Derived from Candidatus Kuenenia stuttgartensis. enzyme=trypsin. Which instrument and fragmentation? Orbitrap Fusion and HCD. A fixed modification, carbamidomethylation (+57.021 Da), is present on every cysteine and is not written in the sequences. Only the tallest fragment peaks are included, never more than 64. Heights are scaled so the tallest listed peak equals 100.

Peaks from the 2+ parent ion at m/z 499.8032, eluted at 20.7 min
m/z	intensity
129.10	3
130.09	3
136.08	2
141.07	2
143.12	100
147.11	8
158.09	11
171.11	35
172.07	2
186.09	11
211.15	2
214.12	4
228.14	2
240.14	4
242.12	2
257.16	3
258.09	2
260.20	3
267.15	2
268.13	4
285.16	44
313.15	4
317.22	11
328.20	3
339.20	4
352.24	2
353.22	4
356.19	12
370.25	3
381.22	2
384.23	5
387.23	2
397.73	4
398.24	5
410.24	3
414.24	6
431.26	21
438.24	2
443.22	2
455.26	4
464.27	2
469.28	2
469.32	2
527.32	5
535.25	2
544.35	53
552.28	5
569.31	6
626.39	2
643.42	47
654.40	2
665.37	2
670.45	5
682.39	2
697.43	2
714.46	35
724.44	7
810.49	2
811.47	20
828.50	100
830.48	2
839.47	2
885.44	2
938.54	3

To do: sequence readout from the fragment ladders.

The uncharged mass of the precursor at m/z 499.8032 (2+) is 997.592 Da.

y ions, from the C-terminus, starting at water plus a proton (19.018):
y1 147.11: +128.09 = K
y2 260.20: +113.09 = L/I
y3 317.22: +57.02 = G
y4 431.26: +114.04 = N
y5 544.35: +113.09 = L/I
y6 643.42: +99.07 = V
y7 714.46: +71.04 = A
y8 828.50: +114.04 = N
From: last y ion; to: whole peptide (MH+); difference: 170.10 = perhaps A + V, or G + L/I (order unknown)

b series, read from the N-terminus, beginning at a proton (1.007):
b2 171.11: +170.10 = perhaps A + V, or G + L/I (order unknown)
b3 285.16: +114.05 = N
b4 356.19: +71.03 = A
b5 455.26: +99.07 = V
b7 682.39: +227.13 = perhaps A + R, or L/I + N, or Q + V (order unknown)
Whole peptide (MH+, less water) minus the last b ion: 298.20 = a gap of unknown composition

Reading, N- to C-terminus: <gap 170.10>NAVLNGLK (unresolved stretches are given as masses). Mass does not tell L from I, so L stands for either.

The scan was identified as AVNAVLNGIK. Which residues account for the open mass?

AV accounts for the 170.10 gap (calc. 170.106).
Its calculated mass is 997.592 Da, and the precursor gives 997.592.

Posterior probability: 0.99
Explained peaks: 129.10: y1-18; 130.09: y1-17; 143.12: a2; 147.11: y1; 158.09: int. NA-28; 171.11: b2; 172.07: int. NG; 186.09: int. NA; 214.12: int. VN; 228.14: int. LN; 257.16: a3; 260.20: y2; 267.15: b3-18; 268.13: b3-17; 285.16: b3; 317.22: y3; 328.20: a4; 356.19: b4; 384.23: int. VNAV; 398.24: int. NAVL; 414.24: y4-17; 431.26: y4; 438.24: b5-17; 455.26: b5; 527.32: y5-17; 544.35: y5; 626.39: y6-17; 643.42: y6; 654.40: a7; 665.37: b7-17; 682.39: b7; 697.43: y7-17; 714.46: y7; 811.47: y8-17; 828.50: y8